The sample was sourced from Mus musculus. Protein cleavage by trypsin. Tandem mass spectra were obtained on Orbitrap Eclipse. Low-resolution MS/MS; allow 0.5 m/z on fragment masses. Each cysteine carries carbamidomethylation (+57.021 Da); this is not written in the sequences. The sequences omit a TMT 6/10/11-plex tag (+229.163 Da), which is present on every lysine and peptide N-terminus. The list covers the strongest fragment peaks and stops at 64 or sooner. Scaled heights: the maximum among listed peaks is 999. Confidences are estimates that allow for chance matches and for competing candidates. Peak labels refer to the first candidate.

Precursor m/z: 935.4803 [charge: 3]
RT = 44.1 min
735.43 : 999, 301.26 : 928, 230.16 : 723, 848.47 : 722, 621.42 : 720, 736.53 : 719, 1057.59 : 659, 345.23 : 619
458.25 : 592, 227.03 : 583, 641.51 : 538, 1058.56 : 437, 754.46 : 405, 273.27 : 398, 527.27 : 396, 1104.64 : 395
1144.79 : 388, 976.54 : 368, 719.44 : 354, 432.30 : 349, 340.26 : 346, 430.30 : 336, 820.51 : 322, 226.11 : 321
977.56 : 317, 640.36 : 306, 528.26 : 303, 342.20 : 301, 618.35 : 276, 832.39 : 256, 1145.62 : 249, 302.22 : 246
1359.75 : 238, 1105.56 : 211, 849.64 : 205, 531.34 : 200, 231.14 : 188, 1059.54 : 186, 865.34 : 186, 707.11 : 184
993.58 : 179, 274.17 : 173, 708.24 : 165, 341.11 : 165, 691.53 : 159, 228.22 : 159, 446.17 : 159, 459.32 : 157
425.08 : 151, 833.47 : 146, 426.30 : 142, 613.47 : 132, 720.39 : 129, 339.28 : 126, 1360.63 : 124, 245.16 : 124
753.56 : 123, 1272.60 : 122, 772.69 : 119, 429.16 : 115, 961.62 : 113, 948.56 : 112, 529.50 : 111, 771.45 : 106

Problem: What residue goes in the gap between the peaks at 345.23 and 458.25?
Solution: With a residue mass of 113.08, leucine or isoleucine (L/I) matches the gap of 113.02.

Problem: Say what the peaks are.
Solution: 432.30 (y4) | 531.34 (y5) | 618.35 (y6) | 719.44 (y7) | 832.39 (y8) | 1057.59 (y10) | 1144.79 (y11) | 1272.60 (y12) | 1359.75 (y13) | 345.23 (b1) | 458.25 (b2) | 621.42 (b3) | 735.43 (b4) | 848.47 (b5) | 976.54 (b6) | 1104.64 (b7) | 430.30 (a2) | 948.56 (a6) | 459.32 (b2 iso1) | 720.39 (y7 iso1) | 833.47 (y8 iso1) | 849.64 (b5 iso1) | 1058.56 (y10 iso1) | 1105.56 (b7 iso1) | 1145.62 (y11 iso1) | 1360.63 (y13 iso1)

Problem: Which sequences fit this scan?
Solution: DIYNLQQPEDSQSPQLTSVGSLR (prob. 0.99)

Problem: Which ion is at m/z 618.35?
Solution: Ion y6 is the peak at m/z 618.35: the last 6 residues (SVGSLR), charge 1+.

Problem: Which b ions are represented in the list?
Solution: b1, b2, b3, b4, b5, b6 and b7.

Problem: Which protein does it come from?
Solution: Crystallin beta-gamma domain containing 2 (Crybg2, A0A2I3BQG2), residues 1352 to 1374.

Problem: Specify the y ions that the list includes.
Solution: y4, y5, y6, y7, y8, y10, y11, y12 and y13.